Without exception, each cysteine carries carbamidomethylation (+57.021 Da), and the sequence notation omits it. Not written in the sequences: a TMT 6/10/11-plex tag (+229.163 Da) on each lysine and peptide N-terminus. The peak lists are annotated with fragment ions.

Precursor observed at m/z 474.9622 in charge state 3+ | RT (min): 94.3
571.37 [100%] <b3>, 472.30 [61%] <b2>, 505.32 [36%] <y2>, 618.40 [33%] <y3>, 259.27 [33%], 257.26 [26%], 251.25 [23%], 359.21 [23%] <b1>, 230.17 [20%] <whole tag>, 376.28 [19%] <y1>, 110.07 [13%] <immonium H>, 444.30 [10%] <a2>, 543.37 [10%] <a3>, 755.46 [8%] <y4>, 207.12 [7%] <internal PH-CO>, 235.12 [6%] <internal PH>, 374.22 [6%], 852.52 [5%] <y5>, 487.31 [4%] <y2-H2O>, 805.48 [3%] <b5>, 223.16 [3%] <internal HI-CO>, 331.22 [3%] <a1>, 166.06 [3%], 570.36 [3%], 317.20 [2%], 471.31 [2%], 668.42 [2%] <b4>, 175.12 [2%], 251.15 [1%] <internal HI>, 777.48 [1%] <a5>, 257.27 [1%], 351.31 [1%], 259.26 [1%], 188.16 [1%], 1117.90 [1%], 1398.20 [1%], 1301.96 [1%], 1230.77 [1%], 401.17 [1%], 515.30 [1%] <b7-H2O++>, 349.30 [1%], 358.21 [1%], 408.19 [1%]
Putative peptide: EIVPHIEK - 99%
PTMs: only the fixed ones | Mass error: -0.0 ppm | Share of listed intensity explained: 76% | Bonds covered: 7 of 7 | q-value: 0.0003 | Measured neutral mass: 1421.865 Da

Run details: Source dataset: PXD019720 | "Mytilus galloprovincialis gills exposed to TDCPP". Sample source (organism): Mytilus galloprovincialis. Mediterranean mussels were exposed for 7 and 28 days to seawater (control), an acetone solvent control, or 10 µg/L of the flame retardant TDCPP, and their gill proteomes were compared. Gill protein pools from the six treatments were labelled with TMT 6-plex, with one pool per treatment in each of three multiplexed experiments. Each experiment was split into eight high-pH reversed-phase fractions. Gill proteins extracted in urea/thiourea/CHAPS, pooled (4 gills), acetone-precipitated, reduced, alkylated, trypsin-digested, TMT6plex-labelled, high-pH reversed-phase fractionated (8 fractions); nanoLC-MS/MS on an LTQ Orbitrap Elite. Recorded for this sample: run type: fraction series; material: gills; mixed conditions: control, solvent control (acetone) and TDCPP 10 µg/L at 7 and 28 days; extract: high pH reversed-phase peptide fraction; fraction: fraction 4. Digest: trypsin. Measurements were performed with LTQ Orbitrap Elite as the instrument.